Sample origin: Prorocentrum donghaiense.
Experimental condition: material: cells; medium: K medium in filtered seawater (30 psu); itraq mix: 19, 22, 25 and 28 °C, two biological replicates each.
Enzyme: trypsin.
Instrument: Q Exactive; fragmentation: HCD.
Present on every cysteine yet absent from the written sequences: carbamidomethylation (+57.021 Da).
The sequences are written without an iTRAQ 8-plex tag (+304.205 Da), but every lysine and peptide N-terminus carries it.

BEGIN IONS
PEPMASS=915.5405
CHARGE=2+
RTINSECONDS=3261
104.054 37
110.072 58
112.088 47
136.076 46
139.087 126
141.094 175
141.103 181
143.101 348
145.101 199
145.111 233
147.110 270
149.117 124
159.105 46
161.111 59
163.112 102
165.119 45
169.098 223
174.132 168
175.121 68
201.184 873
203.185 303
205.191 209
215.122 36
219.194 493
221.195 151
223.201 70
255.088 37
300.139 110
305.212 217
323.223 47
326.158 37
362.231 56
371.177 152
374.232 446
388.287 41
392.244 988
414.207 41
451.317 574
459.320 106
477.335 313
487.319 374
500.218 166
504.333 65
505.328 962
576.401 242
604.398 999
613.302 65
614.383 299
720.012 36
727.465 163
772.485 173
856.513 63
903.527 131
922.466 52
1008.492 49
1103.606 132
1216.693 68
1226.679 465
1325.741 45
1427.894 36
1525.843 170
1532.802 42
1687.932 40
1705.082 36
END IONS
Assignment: SIVPAMAELYK
Match probability: 0.99
Close rivals: nothing close
Theoretical neutral mass: 1829.0582 Da; Share of listed intensity explained: 56%; Backbone bonds with an ion: 9 of 10; Measured neutral mass: 1829.066 Da; Cleavage: one end was not made by the enzyme
Identified fragments: 104.054 Imm-M, 136.076 Imm-Y, 141.103 PA-CO internal, 169.098 PA internal, 300.139 PAM internal, 305.212 intact tag, 371.177 PAMA internal, 392.244 b1, 451.317 y1, 477.335 a2, 487.319 b2-H2O, 500.218 PAMAE internal, 505.328 b2, 576.401 a3, 604.398 b3, 613.302 PAMAEL internal, 614.383 y2, 727.465 y3, 772.485 b5, 856.513 y4, 903.527 b6, 1103.606 b8, 1216.693 b9, 1226.679 y8, 1325.741 y9